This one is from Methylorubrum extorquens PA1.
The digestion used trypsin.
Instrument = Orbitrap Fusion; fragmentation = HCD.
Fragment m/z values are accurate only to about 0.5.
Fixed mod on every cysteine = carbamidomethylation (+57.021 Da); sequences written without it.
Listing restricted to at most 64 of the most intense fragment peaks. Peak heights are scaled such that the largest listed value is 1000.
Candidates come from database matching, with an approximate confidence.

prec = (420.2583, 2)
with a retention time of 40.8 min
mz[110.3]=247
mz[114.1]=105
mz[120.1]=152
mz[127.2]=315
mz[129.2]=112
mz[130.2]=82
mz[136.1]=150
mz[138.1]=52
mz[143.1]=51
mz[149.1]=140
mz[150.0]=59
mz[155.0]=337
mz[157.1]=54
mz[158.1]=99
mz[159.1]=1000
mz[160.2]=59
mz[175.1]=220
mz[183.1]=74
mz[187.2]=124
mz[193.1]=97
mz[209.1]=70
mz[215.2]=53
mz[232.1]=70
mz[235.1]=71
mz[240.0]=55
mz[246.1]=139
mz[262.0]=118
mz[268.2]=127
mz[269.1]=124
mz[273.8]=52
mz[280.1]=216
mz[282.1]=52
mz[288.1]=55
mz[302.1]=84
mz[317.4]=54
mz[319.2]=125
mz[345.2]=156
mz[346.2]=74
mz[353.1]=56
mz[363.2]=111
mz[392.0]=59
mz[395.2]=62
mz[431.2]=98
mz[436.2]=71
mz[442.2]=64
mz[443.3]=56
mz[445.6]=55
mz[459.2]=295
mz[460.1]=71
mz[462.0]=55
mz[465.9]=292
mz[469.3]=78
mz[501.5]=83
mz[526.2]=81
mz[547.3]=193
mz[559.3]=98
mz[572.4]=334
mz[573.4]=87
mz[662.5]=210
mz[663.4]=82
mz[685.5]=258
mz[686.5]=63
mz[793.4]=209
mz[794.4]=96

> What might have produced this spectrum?
GPLINGLR
P(correct): 99%

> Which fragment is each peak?
155.0 [b2+], 572.4 [y5+], 127.2 [a2+], 459.2 [y4+], 685.5 [y6+], 175.1 [y1+], 345.2 [y3+], 268.2 [b3+], 363.2 [b4-H2O+], 158.1 [y1-NH3+], 573.4 [y5+ iso1], 460.1 [y4+ iso1], 442.2 [y4-NH3+], 686.5 [y6+ iso1], 288.1 [y2+], 157.1 [y1-H2O+]

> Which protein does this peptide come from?
Phenylalanine--tRNA ligase alpha subunit (pheS, A0A2N9AUF0), residues 56 to 63.

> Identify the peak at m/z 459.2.
m/z 459.2, ion y4+, the last 4 residues (NGLR), charge 1+.